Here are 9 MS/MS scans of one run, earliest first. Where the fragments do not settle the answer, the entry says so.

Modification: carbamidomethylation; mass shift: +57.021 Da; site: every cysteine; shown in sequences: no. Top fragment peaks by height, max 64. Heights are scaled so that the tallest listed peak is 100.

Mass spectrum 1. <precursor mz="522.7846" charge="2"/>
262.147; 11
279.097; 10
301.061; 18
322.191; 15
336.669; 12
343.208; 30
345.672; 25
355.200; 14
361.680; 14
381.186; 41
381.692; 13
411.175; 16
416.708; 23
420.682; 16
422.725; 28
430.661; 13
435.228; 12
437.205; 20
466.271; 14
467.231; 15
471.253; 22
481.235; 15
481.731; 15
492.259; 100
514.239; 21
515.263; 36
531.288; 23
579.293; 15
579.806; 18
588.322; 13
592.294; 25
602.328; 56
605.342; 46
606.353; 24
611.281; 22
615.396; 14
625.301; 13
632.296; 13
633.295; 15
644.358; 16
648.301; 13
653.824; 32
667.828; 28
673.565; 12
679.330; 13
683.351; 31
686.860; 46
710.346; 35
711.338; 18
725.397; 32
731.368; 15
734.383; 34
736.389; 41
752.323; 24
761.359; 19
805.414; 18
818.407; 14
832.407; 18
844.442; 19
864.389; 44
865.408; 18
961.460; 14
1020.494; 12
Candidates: unassigned

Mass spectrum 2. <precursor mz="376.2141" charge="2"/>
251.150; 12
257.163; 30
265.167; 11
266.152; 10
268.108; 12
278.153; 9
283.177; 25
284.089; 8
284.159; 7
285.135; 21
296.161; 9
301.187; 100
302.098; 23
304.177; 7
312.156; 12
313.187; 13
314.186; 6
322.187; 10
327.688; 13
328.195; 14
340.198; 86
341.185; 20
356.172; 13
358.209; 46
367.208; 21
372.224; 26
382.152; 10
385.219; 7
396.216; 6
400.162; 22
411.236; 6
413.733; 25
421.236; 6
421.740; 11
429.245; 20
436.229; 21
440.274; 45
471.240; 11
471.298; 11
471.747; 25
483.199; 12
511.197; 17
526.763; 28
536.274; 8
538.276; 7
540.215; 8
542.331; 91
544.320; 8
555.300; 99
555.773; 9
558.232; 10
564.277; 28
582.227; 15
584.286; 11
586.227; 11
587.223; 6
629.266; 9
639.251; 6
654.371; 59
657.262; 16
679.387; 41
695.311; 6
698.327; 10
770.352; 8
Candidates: unidentified
A peptide near this m/z would explain some peaks: KTAAGEDFHAINPK (4+), giving b3 301.187, y3 358.209, b4 372.224, b5 429.245, y5 542.331, y6 679.387

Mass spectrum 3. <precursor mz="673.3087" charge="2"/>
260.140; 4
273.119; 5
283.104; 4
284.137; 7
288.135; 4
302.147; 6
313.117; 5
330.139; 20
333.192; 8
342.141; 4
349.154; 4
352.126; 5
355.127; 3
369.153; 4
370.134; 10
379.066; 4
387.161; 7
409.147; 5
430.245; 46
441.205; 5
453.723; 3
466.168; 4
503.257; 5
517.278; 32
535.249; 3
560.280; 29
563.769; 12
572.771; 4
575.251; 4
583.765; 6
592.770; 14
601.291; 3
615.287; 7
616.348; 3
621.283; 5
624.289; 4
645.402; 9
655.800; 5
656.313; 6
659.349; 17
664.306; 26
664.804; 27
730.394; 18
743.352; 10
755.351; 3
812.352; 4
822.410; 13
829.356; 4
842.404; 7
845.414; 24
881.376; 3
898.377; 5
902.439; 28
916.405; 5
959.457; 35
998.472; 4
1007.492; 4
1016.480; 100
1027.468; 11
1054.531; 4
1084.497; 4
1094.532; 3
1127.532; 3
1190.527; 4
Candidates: not identified

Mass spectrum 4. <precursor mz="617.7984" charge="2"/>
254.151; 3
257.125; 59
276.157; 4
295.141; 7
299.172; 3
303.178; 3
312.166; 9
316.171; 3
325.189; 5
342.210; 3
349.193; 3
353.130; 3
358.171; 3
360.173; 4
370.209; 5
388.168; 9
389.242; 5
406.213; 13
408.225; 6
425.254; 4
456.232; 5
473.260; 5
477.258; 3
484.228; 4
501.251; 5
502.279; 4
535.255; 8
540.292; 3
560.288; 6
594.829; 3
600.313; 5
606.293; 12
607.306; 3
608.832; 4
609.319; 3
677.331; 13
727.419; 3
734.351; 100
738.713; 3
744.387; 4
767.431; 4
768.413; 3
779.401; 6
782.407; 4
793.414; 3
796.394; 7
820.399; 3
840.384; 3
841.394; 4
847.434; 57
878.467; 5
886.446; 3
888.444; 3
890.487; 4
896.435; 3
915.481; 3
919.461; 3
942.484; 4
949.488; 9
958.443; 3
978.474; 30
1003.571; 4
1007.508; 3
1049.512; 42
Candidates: no peptide assigned

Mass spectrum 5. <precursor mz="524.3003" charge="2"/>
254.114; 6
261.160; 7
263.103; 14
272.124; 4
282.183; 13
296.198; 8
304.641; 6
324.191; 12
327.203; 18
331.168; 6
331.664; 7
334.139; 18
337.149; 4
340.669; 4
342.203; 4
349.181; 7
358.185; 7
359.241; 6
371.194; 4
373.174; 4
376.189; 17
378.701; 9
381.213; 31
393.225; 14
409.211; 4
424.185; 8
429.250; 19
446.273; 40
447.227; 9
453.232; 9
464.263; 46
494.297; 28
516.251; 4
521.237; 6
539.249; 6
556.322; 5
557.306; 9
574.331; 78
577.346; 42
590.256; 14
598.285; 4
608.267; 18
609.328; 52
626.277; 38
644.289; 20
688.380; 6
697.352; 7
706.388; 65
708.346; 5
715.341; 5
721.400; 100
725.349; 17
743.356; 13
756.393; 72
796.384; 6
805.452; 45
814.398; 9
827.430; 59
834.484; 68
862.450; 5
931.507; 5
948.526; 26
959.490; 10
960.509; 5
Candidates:
#1 VNLFQSIAR - 99%
Calculated monoisotopic mass: 1046.5873 Da
Explained intensity: 31%
From protein: Peptidase C39 domain-containing protein (MXAN_0115, Q1DG25)
Protein's organism: Myxococcus xanthus
Peaks accounted for:
- y3, 359.241
- y4, 446.273
- y5, 574.331
- y6, 721.400
- y7, 834.484
- y8, 948.526
- b3, 327.203
- y4-NH3, 429.250
- y5-H2O, 556.322
- y5-NH3, 557.306
- y8-NH3, 931.507
Further peaks fit a co-eluting peptide: EDKPSSVAFDLFSK (3+), giving b3 373.174, y3 381.213, y4 494.297, y5 609.328, b6 644.289, b7 743.356, y6 756.393, b8 814.398, y7 827.430

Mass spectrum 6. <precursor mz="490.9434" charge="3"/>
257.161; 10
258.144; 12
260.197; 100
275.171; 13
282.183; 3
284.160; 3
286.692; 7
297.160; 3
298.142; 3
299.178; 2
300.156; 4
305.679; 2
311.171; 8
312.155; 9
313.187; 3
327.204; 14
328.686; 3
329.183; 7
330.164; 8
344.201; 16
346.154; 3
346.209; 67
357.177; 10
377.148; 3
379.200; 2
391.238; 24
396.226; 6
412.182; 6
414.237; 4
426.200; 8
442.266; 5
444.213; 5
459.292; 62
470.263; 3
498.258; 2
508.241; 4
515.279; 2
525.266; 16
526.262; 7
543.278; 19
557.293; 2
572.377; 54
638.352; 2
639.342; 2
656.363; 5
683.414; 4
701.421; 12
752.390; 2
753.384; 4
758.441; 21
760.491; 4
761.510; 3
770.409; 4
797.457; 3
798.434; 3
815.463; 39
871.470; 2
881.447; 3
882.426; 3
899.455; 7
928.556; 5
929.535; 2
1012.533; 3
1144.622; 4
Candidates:
#1 DATVLRVPCIAQK - 30%
Peaks accounted for:
- y2, 275.171
- y3, 346.209
- y4, 459.292
- b6, 656.363
- b6++, 328.686
- b9, 1012.533
- y2-H2O, 257.161
- y2-NH3, 258.144
- y3-NH3, 329.183
- y4-NH3, 442.266
- b6-H2O, 638.352
- b6-NH3, 639.342
- b9-NH3++, 498.258
- int(IAQ), 313.187

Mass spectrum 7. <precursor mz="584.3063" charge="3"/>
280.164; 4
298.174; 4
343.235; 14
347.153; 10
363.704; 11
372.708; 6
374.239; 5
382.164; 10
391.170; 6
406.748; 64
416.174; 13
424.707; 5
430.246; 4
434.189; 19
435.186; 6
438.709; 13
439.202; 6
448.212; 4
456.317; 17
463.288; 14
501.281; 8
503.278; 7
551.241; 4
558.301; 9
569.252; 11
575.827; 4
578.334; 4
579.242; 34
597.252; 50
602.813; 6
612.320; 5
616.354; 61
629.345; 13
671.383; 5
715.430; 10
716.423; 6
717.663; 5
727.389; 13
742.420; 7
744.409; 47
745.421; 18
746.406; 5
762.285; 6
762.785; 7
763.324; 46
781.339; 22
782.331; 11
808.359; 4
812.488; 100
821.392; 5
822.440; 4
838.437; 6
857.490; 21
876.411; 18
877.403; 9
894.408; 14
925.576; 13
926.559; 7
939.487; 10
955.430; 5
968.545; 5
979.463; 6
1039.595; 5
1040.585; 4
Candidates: not identified

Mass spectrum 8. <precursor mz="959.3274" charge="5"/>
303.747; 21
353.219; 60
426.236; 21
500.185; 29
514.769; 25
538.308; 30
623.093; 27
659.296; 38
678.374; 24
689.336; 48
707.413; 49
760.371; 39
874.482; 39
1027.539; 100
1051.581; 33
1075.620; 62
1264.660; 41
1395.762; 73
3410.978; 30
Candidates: no reliable match

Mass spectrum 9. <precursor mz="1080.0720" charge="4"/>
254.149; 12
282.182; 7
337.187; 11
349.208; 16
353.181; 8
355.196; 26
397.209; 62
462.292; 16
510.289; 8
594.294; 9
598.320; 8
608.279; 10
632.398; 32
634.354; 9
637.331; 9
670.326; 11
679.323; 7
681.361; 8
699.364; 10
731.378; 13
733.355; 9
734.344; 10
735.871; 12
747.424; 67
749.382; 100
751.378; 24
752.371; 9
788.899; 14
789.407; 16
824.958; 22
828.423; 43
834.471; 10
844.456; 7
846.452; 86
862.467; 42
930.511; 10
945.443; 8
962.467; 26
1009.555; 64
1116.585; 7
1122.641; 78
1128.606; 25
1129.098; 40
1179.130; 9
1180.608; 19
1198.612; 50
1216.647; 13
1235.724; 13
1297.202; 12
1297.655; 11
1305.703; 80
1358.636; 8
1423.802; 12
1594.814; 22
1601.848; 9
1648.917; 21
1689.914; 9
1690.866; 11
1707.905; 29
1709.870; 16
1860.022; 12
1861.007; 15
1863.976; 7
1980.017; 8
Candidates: not identified

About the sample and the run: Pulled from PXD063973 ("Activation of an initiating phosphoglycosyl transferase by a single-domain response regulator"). The sample comes from Myxococcus xanthus DK 1622. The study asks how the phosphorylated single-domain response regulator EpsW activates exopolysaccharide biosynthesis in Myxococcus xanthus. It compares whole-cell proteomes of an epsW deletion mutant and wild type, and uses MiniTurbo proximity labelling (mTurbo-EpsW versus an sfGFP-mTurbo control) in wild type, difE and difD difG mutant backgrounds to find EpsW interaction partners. Sample details: strain: DK1622 background; material: cells. enzyme=trypsin. Instrument: Orbitrap Exploris 480, HCD.